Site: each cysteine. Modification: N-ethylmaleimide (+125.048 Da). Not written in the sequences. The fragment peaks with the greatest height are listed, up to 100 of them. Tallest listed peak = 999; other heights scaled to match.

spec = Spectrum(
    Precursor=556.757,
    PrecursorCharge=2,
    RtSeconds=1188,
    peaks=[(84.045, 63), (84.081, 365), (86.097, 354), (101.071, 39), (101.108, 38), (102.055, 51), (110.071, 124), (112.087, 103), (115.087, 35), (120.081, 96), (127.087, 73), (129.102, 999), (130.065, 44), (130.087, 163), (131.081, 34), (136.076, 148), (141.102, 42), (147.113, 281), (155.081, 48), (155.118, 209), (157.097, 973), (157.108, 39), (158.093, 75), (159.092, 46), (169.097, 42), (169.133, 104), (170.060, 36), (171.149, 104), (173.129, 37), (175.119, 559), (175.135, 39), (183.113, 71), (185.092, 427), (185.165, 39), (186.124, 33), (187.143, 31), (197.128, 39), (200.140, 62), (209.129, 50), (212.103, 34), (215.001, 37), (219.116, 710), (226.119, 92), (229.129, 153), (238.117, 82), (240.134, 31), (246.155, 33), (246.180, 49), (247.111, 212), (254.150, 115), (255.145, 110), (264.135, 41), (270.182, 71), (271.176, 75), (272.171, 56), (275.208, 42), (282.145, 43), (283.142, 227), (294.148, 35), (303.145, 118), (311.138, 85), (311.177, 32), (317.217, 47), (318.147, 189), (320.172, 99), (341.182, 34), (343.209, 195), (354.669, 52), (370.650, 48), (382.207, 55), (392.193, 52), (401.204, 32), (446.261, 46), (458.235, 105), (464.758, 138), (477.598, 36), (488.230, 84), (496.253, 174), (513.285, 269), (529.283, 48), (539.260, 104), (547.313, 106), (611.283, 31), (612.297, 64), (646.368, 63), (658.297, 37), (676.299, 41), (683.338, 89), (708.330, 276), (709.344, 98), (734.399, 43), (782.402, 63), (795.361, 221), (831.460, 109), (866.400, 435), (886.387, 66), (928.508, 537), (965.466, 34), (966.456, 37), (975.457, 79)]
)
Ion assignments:
y1 +R	175.119
y2 +A	246.155
y4 +SY	496.253
y5 +D	611.283
y6 +P	708.330
y6++	354.669
y7 +S	795.361
y8 +A	866.400
y9 +V	965.466
b2 +M(ox)V	247.111
b3 +A	318.147
y1-H2O	157.108
y1-NH3	158.093
y2-NH3	229.129
y3-NH3	392.193
b2-CH4SO	183.113
b3-CH4SO	254.150
b4-CH4SO	341.182
a2	219.116
R-NH3 immonium	112.087
Y immonium	136.076
First choice: M(ox)VASPDSYAR (prob. 0.99)
Mods: oxidation on M1
Formula: C46H73N13O17S
Intensity explained: 29%
Cleavages seen: 8 of 9
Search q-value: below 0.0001
Protein: Sarcoglycan, alpha (Sgca, A0ABK0LH10)
Location: 235-244
Organism: Rattus norvegicus
Precursor neutral mass: 1111.499 Da
Order not fixed by the main ion series: S7-Y8
Further peaks fit a co-eluting peptide: SPPGQVTEAVK [z=2] - y1 147.113, b2 185.092, y2 246.180, b3 282.145, y3 317.217, y4 446.261, y8 831.460, y9 928.508

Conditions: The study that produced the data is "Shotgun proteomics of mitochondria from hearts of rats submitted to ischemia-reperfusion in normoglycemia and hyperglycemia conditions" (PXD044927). Taxon: Rattus norvegicus. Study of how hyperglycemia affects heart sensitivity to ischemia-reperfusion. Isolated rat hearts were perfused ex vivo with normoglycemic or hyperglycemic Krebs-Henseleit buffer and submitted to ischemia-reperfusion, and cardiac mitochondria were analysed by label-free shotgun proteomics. Experimental condition: material: cardiac mitochondria; treatment: ex vivo ischemia-reperfusion; medium: hyperglycemic Krebs-Henseleit buffer. Digestion of the proteins employed trypsin. Measured on Q Exactive HF.